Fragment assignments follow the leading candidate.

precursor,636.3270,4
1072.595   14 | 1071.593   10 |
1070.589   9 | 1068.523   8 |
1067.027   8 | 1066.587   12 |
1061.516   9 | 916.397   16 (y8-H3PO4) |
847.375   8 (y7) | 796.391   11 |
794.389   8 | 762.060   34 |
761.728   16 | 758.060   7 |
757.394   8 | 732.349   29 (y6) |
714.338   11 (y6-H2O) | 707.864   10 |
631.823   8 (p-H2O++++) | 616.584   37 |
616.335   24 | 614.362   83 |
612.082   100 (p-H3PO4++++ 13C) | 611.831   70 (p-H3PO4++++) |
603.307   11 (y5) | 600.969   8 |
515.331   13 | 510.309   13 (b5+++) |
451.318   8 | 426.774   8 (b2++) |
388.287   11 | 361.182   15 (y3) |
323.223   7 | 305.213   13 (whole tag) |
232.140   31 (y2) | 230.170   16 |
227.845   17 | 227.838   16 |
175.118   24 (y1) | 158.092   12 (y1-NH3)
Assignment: [TMTpro]-K[TMTpro]DK[TMTpro]EDS[Phospho]DELEEGR
Confidence in the match: high
Close rivals: none
Mods: a TMTpro tag on the N-terminus, a TMTpro tag on K1, a TMTpro tag on K3 and phosphorylation on S6
Molecular formula: C85[13C]21H176N21[15N]6O41P
Precursor error: +0.3 ppm
Backbone bonds with an ion: 8 of 12
Precursor neutral mass: 2541.279 Da

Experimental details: Source organism: Homo sapiens. The study identifies TBK1 phosphorylation targets linked to ALS/FTD by comparing isogenic induced pluripotent stem cell lines with different TBK1 genotypes, both as proliferating stem cells and as induced excitatory neurons. Samples were multiplexed with TMTpro 18-plex labels and analysed by phosphoproteomics normalised to protein abundance. Sample conditions: method: TMTpro 18-plex, Orbitrap HCD MS2. The protease used was trypsin. Fragmented by HCD.